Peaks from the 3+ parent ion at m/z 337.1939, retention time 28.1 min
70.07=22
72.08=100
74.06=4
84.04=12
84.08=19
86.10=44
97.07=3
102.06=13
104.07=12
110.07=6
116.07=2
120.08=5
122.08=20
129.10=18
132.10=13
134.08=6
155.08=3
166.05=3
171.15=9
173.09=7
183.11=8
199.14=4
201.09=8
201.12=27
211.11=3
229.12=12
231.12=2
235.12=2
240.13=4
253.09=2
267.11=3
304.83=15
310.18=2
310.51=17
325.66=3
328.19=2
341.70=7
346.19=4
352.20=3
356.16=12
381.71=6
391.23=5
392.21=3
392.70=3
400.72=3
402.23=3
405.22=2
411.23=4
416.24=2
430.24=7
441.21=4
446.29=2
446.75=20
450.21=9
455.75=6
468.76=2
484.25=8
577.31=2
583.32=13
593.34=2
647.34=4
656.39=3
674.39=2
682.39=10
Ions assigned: 72.08 is imm(V); 84.04 is imm(E-H2O); 84.08 is imm(K-NH3); 102.06 is imm(E); 110.07 is imm(H); 171.15 is internal-VV-CO; 199.14 is internal-VV; 201.09 is y2-H2O; 201.12 is a2; 211.11 is b2-H2O; 229.12 is b2; 267.11 is internal-HE; 310.18 is b3-H2O; 328.19 is b3; 341.70 is y6++; 356.16 is y3; 391.23 is y7++; 446.75 is y8-H2O++; 455.75 is y8++; 484.25 is y4; 583.32 is y5; 682.39 is y6
Peptide: VEVVVKHEA
Match probability: 0.99
Chemical formula: C45H76N12O14; Calculated mass: 1008.5604 Da; Cleavages seen: 6 of 8; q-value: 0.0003; Measured neutral mass: 1008.560 Da; Order not shown by the fragments: H7-A9

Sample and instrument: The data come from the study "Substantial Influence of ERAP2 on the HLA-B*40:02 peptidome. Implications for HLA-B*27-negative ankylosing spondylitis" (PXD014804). This sample is of Homo sapiens origin. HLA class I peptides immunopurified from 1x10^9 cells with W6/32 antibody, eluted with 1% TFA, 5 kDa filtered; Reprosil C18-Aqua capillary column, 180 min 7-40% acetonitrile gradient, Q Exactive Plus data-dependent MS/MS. Recorded for this sample: strain: HMy2.C1R transfected with HLA-B*40:02; material: B lymphoblastoid cells; extract: HLA class I-bound peptides (W6/32 immunoaffinity, acid elution). The peptides were measured without protease digestion. The fragments were produced by HCD.